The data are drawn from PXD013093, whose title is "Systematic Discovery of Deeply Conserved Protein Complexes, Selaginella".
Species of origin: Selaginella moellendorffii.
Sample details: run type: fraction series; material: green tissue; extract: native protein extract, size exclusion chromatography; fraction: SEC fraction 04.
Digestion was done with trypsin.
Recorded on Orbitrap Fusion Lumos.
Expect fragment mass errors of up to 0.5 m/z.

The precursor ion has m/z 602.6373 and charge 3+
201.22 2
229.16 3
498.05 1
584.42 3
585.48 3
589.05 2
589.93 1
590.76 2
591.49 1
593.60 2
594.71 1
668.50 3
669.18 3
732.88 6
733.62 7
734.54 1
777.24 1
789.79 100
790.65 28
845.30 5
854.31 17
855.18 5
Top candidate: VELEEIVDFFTHAEK (0.90)
Elemental formula: C83H124N18O27
Explained intensity: 68%
Bond coverage: 5 of 14
Order not shown by the fragments: E5-F10, T11-K15
Peak labels:
789.79  y_13++
854.31  y_14++
732.88  y_12++
229.16  b_2
585.48  y_5
668.50  y_11++
201.22  a_2